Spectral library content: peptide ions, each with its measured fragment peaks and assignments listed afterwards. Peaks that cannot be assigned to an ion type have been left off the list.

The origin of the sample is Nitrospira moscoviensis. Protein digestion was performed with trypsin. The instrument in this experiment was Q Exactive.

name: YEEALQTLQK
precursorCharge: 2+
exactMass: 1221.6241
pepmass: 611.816
mz: [930.527, 912.505, 801.478, 730.443, 617.352, 600.335, 599.351, 489.300, 471.256, 422.152, 388.254, 343.195, 330.128, 325.185, 313.185, 312.118, 293.111, 275.171, 265.117, 258.143, 257.160, 147.112, 136.075, 130.086, 129.102, 102.055, 101.071, 86.097]
relInt: [10, 3, 9, 7, 6, 7, 4, 9, 2, 6, 7, 5, 3, 4, 3, 2, 29, 8, 50, 9, 5, 13, 100, 6, 16, 8, 8, 25]
ann: ["y8+", "y8-H2O+", "y7+", "y6+", "y5+", "y5-NH3+", "y5-H2O+", "y4+", "int(QTLQ)", "b3+", "y3+", "int(LQT)", "int(EEA)", "int(LQT-H2O)", "int(ALQ)", "int(EEA-H2O)", "b2+", "y2+", "a2+", "y2-NH3+", "y2-H2O+", "y1+", "immonium Y", "y1-NH3+", "y1-H2O+", "immonium E", "immonium Q", "immonium L/I"]
Assignment confidence: confident

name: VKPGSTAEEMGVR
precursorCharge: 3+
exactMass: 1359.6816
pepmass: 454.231
mz: [1036.462, 979.434, 899.434, 892.408, 791.358, 720.331, 702.321, 622.799, 591.293, 573.277, 543.235, 462.247, 445.220, 414.194, 396.186, 343.158, 331.207, 314.181, 274.187, 257.160, 242.112, 228.168, 224.101, 175.118, 158.091, 112.087, 104.053, 102.055]
relInt: [15, 10, 7, 7, 14, 40, 15, 6, 56, 14, 11, 89, 22, 12, 10, 9, 100, 10, 17, 6, 39, 17, 16, 80, 28, 10, 96, 55]
ann: ["y10+", "y9+", "b9+", "y8+", "y7+", "y6+", "y6-H2O+", "y12-NH3++", "y5+", "y5-H2O+", "int(PGSTAE)", "y4+", "y4-NH3+", "int(PGSTA)", "y7++", "int(PGST)", "y3+", "y3-NH3+", "y2+", "y2-NH3+", "int(PGS)", "b2+", "int(PGS-H2O)", "y1+", "y1-NH3+", "immonium R-NH3", "immonium M", "immonium E"]
Assignment confidence: confident

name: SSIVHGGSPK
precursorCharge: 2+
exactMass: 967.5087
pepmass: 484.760
mz: [725.354, 681.357, 663.351, 582.296, 445.238, 397.726, 341.185, 339.139, 291.652, 288.154, 270.143, 244.164, 237.133, 226.154, 201.123, 175.071, 173.127, 147.112, 147.076, 130.085, 129.102, 110.071, 101.107, 86.097, 84.081, 72.081, 70.066]
relInt: [6, 15, 5, 25, 21, 4, 9, 14, 23, 11, 29, 24, 11, 32, 4, 12, 5, 36, 10, 16, 78, 35, 4, 100, 40, 8, 38]
ann: ["b8+", "y7+", "y7-H2O+", "y6+", "y5+", "y8++", "y7++", "int(HGGS)", "y6++", "b3+", "b3-H2O+", "y2+", "int(VH)", "y2-H2O+", "int(SI)", "b2+", "int(SI-CO)", "y1+", "a2+", "y1-NH3+", "y1-H2O+", "immonium H", "immonium K", "immonium L/I", "immonium K-NH3", "immonium V", "immonium P"]
Assignment confidence: confident